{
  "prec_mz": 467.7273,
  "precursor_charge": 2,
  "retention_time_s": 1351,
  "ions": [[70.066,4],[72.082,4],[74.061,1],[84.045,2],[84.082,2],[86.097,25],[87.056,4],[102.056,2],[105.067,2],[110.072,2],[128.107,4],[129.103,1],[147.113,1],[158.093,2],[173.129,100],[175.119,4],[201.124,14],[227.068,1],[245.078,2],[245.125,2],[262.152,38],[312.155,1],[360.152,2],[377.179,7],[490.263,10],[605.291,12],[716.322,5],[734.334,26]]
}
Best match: SIEDIDSR
Confidence: 99%
Chemical formula: C37H63N11O17
Precursor mass error: -0.3 ppm
Intensity explained: 91%
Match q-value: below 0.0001
Species: Gibberella zeae
Observed mass: 933.440 Da
Peak labels:
84.05	Imm-E-18
86.10	Imm-L/I
102.06	Imm-E
158.09	y1-17
173.13	a2
175.12	y1
201.12	b2
227.07	ED-18 internal
245.08	ED internal
245.13	y2-17
262.15	y2
312.16	b3-18
360.15	y3-17
377.18	y3
490.26	y4
605.29	y5
716.32	y6-18
734.33	y6

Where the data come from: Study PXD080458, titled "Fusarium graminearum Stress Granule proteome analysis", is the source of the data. The sample is from Fusarium graminearum. Conditions of this sample: extract: stress granule-enriched fraction. Peptides were generated by digestion with trypsin. The instrument used was Q Exactive.